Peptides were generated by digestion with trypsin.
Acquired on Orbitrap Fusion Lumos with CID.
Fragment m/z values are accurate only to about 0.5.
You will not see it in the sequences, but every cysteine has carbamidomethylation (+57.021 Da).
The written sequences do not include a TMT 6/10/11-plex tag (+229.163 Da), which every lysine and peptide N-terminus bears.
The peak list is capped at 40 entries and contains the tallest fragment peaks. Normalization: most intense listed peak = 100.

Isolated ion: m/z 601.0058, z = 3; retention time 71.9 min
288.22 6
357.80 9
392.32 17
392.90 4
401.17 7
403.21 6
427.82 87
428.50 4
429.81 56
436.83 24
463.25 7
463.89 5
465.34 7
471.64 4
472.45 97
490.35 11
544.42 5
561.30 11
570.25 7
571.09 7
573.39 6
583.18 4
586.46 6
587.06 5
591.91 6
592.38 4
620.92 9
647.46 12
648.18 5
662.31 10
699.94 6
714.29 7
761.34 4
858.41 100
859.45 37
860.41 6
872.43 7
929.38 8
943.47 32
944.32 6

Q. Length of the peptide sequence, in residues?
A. Its length is 16 residues.

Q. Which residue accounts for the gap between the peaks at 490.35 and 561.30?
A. The residue mass of alanine (A) is 71.04, which matches the gap of 70.95.

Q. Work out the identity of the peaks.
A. 858.41 y8, 472.45 b8²⁺, 429.81 y8²⁺, 859.45 y8 iso1, 943.47 b8, 436.83 b7²⁺, 647.46 b12-H2O²⁺, 561.30 y5, 490.35 y4, 662.31 y6, 620.92 b11²⁺, 357.80 b5²⁺, 929.38 y9, 714.29 b5, 570.25 b10²⁺, 465.34 y9²⁺, 872.43 b7, 463.25 b8-H2O²⁺, 944.32 b8 iso1, 288.22 y2, 403.21 y3, 544.42 y11²⁺, 761.34 y7

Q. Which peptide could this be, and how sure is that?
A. GVSQLSAAPVTASDLR
Match probability: 0.99

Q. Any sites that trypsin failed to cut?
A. No site was missed.

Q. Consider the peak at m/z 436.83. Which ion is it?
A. Ion b7²⁺ is the peak at m/z 436.83: the first 7 residues (GVSQLSA), charge 2+.